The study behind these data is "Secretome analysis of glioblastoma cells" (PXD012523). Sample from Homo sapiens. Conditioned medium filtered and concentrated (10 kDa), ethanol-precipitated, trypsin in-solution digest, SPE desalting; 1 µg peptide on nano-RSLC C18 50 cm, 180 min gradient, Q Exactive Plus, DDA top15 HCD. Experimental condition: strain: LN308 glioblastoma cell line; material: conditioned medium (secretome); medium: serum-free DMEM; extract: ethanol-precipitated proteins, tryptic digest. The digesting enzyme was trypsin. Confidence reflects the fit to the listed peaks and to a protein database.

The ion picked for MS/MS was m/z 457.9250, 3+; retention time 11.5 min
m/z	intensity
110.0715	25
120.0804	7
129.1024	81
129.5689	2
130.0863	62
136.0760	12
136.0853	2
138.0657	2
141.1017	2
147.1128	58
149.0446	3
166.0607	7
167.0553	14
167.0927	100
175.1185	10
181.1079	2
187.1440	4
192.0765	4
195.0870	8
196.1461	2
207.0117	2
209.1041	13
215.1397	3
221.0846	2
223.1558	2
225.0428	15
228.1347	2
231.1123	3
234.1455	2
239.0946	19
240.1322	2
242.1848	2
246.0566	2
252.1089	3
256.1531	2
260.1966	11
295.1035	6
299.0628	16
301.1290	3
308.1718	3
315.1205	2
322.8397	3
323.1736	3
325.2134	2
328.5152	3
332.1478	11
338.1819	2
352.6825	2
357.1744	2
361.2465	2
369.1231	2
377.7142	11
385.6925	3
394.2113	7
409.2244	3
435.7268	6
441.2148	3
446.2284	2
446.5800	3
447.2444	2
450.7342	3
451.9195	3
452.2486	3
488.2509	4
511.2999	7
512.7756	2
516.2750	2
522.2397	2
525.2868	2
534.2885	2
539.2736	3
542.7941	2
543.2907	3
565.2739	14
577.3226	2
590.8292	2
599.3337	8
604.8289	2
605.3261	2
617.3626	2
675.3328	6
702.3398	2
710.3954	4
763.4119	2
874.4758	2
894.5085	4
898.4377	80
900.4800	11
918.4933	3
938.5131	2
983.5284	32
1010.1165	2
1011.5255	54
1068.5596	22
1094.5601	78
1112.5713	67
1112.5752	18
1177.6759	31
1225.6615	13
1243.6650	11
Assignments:
110.0715 Imm-H
129.1024 y1-H2O
130.0863 y1-NH3
147.1128 y1
167.0927 a1
187.1440 internal IT-CO
195.0870 b1
215.1397 internal IT
242.1848 y2-H2O
260.1966 y2
332.1478 b2
361.2465 y3
385.6925 b6++
441.2148 b7-NH3++
451.9195 precursor-H2O+++
452.2486 precursor-NH3+++
488.2509 b3
604.8289 b10-NH3++
605.3261 b10-NH3++ M+1
898.4377 b7
983.5284 a8
1011.5255 b8
1094.5601 b9-H2O
1112.5713 b9
1177.6759 y10
1225.6615 b10
Putative IDs:
- [Carbamidomethyl]-HHRPGQQITLK (tentative)
- H[Carbamidomethyl]HRPGQQITLK (speculative)
- HH[Carbamidomethyl]RPGQQITLK (speculative)
Protein match: Complement C3 (C3, Q2UVX4)
Species: Bos taurus
Observed mass: 1370.753 Da